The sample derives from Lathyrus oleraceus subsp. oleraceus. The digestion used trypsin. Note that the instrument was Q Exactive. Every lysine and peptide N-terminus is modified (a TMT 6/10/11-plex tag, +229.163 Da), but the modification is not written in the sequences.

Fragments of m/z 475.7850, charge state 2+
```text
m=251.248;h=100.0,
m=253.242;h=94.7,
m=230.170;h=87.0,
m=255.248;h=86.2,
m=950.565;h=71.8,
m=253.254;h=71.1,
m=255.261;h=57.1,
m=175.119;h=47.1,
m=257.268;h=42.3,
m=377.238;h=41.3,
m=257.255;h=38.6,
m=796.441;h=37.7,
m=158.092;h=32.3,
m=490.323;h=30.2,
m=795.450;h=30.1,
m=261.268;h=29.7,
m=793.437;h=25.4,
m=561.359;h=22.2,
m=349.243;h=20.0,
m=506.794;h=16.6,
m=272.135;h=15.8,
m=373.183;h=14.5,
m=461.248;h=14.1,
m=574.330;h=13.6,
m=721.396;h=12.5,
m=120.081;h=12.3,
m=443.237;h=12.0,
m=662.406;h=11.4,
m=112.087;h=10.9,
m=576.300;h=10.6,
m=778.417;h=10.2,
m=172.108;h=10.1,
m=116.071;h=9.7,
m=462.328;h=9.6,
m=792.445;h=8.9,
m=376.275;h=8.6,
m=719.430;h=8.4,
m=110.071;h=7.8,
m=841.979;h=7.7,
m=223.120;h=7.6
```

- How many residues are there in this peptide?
  7 residues.

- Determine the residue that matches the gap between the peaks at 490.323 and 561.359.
  Between the peaks lies a gap of 71.036, matching alanine (A), for which the residue mass is 71.037.

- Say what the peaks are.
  {"y1 +R": 175.12, "y5": 461.25, "y6 +I": 574.33, "b1 +F": 377.24, "b2 +I": 490.32, "b3 +A": 561.36, "b4 +T": 662.41, "b5 +G": 719.43, "y1-NH3": 158.09, "y3-NH3": 272.14, "y4-NH3": 373.18, "y5-H2O": 443.24, "a1": 349.24, "a2": 462.33, "precursor": 950.57, "immonium R-NH3": 112.09, "immonium F": 120.08, "tag ion": 230.17}

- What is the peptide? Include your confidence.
  FIATGGR (confident)